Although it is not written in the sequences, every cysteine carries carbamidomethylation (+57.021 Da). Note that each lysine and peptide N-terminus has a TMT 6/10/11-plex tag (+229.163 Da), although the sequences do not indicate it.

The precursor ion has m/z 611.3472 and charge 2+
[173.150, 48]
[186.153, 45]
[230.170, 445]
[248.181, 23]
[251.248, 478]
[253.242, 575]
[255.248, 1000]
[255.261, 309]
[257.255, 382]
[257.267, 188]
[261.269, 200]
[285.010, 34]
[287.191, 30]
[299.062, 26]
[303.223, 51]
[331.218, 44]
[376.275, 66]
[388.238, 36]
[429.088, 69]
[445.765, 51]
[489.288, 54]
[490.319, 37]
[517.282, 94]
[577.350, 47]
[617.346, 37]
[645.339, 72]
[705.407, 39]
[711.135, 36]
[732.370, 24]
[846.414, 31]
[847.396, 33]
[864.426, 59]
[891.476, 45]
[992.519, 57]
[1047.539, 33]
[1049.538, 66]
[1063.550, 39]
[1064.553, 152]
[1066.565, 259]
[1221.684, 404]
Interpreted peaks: y1 (376.28), y2 (490.32), y3 (577.35), y4 (705.41), y6 (891.48), b1 (331.22), b2 (388.24), b3 (517.28), b4 (645.34), b5 (732.37), b6 (846.41), a1 (303.22), a3 (489.29), a4 (617.35), precursor (1221.68), intact tag (230.17)
Leading candidate: TGEQSNK
Est. probability: 90%
Mods: only the fixed ones; Theoretical neutral mass: 1220.6767 Da; Matched intensity: 27%; Backbone bonds with an ion: 6 of 6; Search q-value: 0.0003; Species: Cyprinodon variegatus; Observed mass: 1220.680 Da

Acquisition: The sample analysed here came from Cyprinodon variegatus. Recorded for this sample: run type: fraction series; material: liver; sex: male; TMT mix: 5 ethinyl estradiol 100 ng/L pools and 5 solvent control (DMSO) pools; time: 7 days exposure. Digestion enzyme: trypsin. The instrument was LTQ Orbitrap Elite.